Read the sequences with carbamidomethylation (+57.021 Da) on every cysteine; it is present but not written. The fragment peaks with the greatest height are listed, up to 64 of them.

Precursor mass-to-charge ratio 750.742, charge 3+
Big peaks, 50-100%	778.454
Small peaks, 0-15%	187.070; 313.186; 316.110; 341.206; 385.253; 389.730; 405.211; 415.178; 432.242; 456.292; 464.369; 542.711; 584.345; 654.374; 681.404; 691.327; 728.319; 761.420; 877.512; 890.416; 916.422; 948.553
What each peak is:
m/z 187.070: b2
m/z 313.186: internal LQA
m/z 316.110: b3
m/z 341.206: y6 2+
m/z 385.253: y3
m/z 389.730: y7 2+
m/z 405.211: internal YLQ
m/z 415.178: b4
m/z 456.292: y4
m/z 584.345: y5
m/z 681.404: y6
m/z 691.327: b6
m/z 761.420: y7-NH3
m/z 778.454: y7
m/z 877.512: y8
m/z 890.416: b8
m/z 948.553: y9
Possible peptides:
#1 ADEVYLQALLDAAVPPQAPLR [firm]
Modified residues: none
Molecular formula: C102H164N26O31
Share of listed intensity explained: 94%
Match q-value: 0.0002
Source protein: Uncharacterized protein (PPAR00522_LOCUS4017, A0A7S0US36)
Measured neutral mass: 2249.204 Da
Order not fixed by the main ion series: A1-D2, Y5-L6, Q7-A8, L9-A12, P19-R21

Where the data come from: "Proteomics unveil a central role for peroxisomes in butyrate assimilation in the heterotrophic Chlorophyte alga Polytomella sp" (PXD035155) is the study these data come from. The material is from Polytomella sp. SAG 198.80. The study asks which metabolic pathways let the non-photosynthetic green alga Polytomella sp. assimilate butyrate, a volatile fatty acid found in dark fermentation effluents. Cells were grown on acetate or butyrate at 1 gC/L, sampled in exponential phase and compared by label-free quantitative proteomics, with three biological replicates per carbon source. Recorded for this sample: strain: SAG 198.80; material: cells; medium: HAP medium with acetate (1 gC/L); time: exponential growth phase. Cleavage enzyme: trypsin. These spectra were measured on Q Exactive HF.